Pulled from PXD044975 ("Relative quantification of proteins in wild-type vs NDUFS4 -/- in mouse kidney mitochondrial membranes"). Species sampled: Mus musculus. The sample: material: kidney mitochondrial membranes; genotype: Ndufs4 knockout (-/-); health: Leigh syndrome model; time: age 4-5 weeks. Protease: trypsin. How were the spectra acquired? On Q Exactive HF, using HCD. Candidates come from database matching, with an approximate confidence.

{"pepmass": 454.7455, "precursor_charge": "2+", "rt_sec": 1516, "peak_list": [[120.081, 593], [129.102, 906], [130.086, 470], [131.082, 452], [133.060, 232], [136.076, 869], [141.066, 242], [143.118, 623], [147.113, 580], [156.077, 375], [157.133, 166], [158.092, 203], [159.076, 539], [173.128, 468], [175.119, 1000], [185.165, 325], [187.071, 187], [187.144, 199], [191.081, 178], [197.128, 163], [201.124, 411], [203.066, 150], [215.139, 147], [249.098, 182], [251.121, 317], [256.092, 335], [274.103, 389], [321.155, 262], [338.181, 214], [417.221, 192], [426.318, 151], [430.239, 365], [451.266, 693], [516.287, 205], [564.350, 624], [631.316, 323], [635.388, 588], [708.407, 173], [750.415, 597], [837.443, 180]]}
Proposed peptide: ASDALLYR (99%)
Modified residues: none; Elemental formula: C40H65N11O13; Theoretical neutral mass: 907.4763 Da; Explained intensity: 49%; Observed mass: 907.476 Da; Peptide ends: one end was not made by the enzyme
Matched peaks: a2 131.082 | Imm-Y 136.076 | b2-H2O 141.066 | y1-NH3 158.092 | b2 159.076 | y1 175.119 | int. DA 187.071 | int. SD 203.066 | b3-H2O 256.092 | b3 274.103 | y2-NH3 321.155 | y2 338.181 | y3 451.266 | y4 564.350 | y5 635.388 | y6 750.415 | y7 837.443